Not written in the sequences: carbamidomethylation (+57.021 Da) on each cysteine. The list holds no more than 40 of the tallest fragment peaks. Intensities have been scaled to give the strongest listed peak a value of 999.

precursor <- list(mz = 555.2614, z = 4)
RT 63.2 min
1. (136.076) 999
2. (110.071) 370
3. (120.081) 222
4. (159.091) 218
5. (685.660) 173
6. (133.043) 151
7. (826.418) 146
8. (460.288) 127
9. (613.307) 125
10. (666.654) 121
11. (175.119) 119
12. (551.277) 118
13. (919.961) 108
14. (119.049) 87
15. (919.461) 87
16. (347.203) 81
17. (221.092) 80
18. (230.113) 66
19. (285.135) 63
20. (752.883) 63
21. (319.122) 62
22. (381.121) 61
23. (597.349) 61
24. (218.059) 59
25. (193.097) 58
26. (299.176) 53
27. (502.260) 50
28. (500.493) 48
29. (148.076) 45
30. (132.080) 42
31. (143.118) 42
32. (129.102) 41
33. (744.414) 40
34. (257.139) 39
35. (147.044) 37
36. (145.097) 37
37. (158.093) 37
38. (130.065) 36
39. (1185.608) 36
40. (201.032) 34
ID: YGCWFYRPNETFHLATR - almost certain, 99%
Modified residues: only the fixed ones
Calculated mass: 2217.0214 Da
Error: -2.2 ppm
Matched intensity: 87%
Backbone bonds with an ion: 11 of 16
Species: Homo sapiens
Precursor neutral mass: 2217.016 Da
Identified fragments:
110.071 H immonium
120.081 F immonium
133.043 C(cam) immonium
136.076 Y immonium
158.093 y1-NH3
159.091 W immonium
175.119 y1
193.097 a2
218.059 internal-GC
221.092 b2
257.139 internal-FH-CO
285.135 internal-FH
299.176 y5(2+)
347.203 y3
381.121 b3
460.288 y4
502.260 y12(3+)
551.277 y13(3+)
597.349 y5
613.307 y14(3+)
666.654 y15(3+)
685.660 y16(3+)
744.414 y6
752.883 y12(2+)
826.418 y13(2+)
919.461 y14(2+)
919.961 y14(2+) iso1
1185.608 y10

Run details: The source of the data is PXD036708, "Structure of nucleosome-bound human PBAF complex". Sampled organism(s): Homo sapiens. Sample details: strain: Expi293F; material: purified recombinant PBAF complex bound to acetylated nucleosome; treatment: DSS cross-linking with ADP-BeF3. Digestion enzyme: trypsin. Mass spectrometer: Q Exactive. Fragmentation method: HCD.